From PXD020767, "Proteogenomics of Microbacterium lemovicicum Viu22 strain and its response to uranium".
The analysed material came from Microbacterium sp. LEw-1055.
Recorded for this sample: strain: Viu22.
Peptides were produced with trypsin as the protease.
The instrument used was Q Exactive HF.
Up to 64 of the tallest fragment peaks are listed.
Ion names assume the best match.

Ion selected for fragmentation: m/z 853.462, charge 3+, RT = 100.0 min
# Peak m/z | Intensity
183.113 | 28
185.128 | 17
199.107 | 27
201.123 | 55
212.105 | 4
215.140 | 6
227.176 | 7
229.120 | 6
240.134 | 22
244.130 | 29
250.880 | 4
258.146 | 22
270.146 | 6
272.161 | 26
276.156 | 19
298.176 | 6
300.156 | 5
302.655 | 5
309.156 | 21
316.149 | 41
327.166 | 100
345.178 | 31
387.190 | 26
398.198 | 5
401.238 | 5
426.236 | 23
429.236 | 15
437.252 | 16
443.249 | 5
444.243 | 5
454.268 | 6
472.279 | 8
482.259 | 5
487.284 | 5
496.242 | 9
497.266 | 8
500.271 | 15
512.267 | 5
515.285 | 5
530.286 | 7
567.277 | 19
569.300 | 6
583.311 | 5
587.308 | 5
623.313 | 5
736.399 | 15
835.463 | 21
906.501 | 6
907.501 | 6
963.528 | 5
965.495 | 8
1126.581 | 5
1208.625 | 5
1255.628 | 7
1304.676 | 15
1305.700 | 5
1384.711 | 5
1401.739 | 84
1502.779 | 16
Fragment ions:
* 183.113 = VT-H2O internal
* 185.128 = AL internal
* 199.107 = TP internal
* 201.123 = VT internal
* 212.105 = PN internal
* 215.140 = LT internal
* 227.176 = IL internal
* 229.120 = DI internal
* 244.130 = b3
* 258.146 = y2-H2O
* 272.161 = TVA internal
* 276.156 = y2
* 300.156 = GEI internal
* 309.156 = PPN internal
* 316.149 = LSD internal
* 327.166 = b4-H2O
* 345.178 = b4
* 387.190 = ALSD internal
* 426.236 = b5-H2O
* 429.236 = LSDI internal
* 437.252 = PPNK internal
* 443.249 = DILT internal
* 444.243 = b5
* 487.284 = a6
* 496.242 = y4
* 497.266 = b6-H2O
* 515.285 = b6
* 567.277 = y5
* 623.313 = PPNKGE internal
* 965.495 = y9
* 1304.676 = y12
* 1384.711 = y13-NH3
* 1401.739 = y13
* 1502.779 = y14
Suggested sequence: SGVTVALSDILTPPNKGEIVAGYEK
Probability correct: 0.90
Runners-up: -
Mods: none; Formula: C114H188N28O38; Calculated monoisotopic mass: 2557.3639 Da; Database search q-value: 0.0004; Order not fixed by the main ion series: S1-V3, L7-L11, P14-K16, G17-V20, G22-Y23, E24-K25